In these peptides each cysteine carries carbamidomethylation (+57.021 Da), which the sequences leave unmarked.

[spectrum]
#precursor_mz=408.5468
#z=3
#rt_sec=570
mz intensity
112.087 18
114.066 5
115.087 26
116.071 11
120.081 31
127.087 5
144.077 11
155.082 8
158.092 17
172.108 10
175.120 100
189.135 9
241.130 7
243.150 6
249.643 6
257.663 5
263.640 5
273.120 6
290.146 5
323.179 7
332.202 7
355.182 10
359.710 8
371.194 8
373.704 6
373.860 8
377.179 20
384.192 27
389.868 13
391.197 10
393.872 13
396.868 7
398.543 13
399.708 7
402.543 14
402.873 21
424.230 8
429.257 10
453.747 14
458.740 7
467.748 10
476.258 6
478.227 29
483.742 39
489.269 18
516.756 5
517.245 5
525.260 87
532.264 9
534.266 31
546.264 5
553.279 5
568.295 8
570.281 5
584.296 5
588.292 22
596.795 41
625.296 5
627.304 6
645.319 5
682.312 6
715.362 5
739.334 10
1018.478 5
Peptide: SR[Methyl]GR[Methyl]GGFTSDR (0.90)
Calculated mass: 1222.6167 Da; Error: +1.5 ppm; Source protein: CCHC-type zinc finger nucleic acid binding protein (CNBP, P62633); Organism: Homo sapiens; Precursor neutral mass: 1222.619 Da
Fragment assignments: 175.12 -> y1, 525.26 -> b10++, 483.74 -> y9++, 120.08 -> Imm-F, 478.23 -> y4, 402.87 -> precursor-NH3+++, 377.18 -> y3, 112.09 -> Imm-R-NH3, 158.09 -> b3++, 402.54 -> precursor-H2O+++, 739.33 -> y7, 467.75 -> b9++, 424.23 -> b8++, 241.13 -> b2-NH3, 458.74 -> b9-H2O++, 243.15 -> b4++, 682.31 -> y6, 373.70 -> b7++, 273.12 -> y2-NH3, 625.30 -> y5, 290.15 -> y2

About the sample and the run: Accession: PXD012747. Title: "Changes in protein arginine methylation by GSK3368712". Sampled organism(s): Homo sapiens. Proteolytic enzyme: trypsin. Fragmentation = HCD.